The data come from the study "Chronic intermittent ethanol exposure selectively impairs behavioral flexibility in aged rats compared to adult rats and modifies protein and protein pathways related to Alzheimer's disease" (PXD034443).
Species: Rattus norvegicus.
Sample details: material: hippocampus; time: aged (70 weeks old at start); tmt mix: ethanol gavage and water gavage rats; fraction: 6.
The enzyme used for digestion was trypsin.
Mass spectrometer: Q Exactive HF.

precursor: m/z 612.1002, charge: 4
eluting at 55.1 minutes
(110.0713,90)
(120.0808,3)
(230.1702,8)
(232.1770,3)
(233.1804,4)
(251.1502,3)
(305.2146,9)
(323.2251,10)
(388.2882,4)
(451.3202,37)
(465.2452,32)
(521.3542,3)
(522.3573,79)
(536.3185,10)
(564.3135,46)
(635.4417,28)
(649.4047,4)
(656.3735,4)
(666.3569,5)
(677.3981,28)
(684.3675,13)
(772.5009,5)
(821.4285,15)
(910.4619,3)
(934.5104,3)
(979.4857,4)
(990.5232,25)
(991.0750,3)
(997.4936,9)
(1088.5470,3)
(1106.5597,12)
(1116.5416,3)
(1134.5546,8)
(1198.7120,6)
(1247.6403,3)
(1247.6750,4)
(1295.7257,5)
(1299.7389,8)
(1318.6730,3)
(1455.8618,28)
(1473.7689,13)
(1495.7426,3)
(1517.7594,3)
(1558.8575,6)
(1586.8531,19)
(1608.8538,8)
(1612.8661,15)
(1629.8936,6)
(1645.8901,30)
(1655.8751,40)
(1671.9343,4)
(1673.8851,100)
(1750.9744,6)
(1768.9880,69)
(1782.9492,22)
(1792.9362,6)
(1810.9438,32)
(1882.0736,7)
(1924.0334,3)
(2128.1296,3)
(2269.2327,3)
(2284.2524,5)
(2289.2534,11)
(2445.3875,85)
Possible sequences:
#1 (+304.21)-C(+57.02)VIPTDTRPELSHLAK(+304.21) 0.99
Formula: C95[13C]14H183N25[15N]4O31S | Calculated monoisotopic mass: 2444.3707 Da | Error: +0.4 ppm | Cleavages seen: 12 of 15 | Protein match: von Willebrand factor A domain-containing protein 5A (Vwa5al1, D4A1U8) | Location: 782-797 | Organism: Rattus norvegicus | Residues the ladder does not order: T5-D6, T7-R8, P9-E10
Assigned peaks: 451.3202 (y1), 522.3573 (y2), 635.4417 (y3), 772.5009 (y4), 1198.7120 (y8), 1455.8618 (y10), 1671.9343 (y12), 1768.9880 (y13), 1882.0736 (y14), 991.0750 (y15^2), 465.2452 (b1), 564.3135 (b2), 677.3981 (b3), 990.5232 (b6), 1247.6750 (b8), 1473.7689 (b10), 1586.8531 (b11), 1673.8851 (b12), 1810.9438 (b13), 1924.0334 (b14), 1750.9744 (y13-H2O), 1655.8751 (b12-H2O), 1792.9362 (b13-H2O), 536.3185 (a2), 649.4047 (a3), 1558.8575 (a11), 1645.8901 (a12), 1782.9492 (a13), 2445.3875 (parent), 251.1502 (int. HL), 110.0713 (Imm-H), 305.2146 (cleaved tag)